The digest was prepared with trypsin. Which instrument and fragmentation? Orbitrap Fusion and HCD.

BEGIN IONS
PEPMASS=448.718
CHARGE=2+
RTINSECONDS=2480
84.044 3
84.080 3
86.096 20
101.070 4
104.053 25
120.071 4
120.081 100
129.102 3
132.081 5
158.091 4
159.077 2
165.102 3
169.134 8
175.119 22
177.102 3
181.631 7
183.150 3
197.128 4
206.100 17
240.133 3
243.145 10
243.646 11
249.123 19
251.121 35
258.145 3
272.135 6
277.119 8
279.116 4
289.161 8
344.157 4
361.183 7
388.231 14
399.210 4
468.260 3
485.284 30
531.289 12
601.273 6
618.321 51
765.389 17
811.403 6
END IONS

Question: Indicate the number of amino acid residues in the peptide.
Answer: Residues: 8.

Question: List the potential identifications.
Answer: MFSGIADR
Probability: 99%
Lower-ranked matches: none found

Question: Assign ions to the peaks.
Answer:
86.10 imm. L/I
104.05 imm. M
120.08 imm. F
158.09 y1-NH3
175.12 y1
240.13 int SGI-H2O
251.12 a2
258.15 int SGI
272.14 y2-H2O
279.12 b2
344.16 y3-NH3
361.18 y3
531.29 y5
618.32 y6
765.39 y7

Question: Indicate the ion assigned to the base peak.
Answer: The identity of the m/z 120.081 peak is imm. F: the immonium ion of phenylalanine.

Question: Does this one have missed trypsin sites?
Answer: No.

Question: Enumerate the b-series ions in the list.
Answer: b2.

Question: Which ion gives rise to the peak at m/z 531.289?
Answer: For m/z 531.289, the assignment is y5: the last 5 residues (GIADR), charge 1+.